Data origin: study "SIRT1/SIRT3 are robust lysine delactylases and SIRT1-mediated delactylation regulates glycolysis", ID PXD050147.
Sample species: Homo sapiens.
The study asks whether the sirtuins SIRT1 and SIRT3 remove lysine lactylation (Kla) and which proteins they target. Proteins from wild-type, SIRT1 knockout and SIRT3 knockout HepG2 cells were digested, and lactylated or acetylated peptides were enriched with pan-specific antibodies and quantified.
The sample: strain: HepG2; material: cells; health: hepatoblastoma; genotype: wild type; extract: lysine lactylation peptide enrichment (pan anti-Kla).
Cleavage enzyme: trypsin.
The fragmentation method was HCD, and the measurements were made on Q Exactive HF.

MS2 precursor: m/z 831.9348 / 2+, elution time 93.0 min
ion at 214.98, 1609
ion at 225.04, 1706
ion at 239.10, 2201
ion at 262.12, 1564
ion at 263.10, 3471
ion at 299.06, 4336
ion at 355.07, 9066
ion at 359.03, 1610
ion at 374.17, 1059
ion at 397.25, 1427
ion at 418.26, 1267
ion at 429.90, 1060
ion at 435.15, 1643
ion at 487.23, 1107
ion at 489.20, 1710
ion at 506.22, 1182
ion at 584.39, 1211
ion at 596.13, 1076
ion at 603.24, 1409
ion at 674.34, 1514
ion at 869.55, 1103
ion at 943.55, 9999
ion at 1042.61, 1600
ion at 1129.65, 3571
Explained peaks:
* 397.25 = internal VPK[Lactyl]
* 418.26 = y4
* 435.15 = b4
* 603.24 = b6-H2O
* 943.55 = y8
* 1042.61 = y9
* 1129.65 = y10
Assignment: GDFDVSVPK[Lactyl]VEGTLK
Confidence: about even
Alternative assignments: none
Neutral mass: 1661.855 Da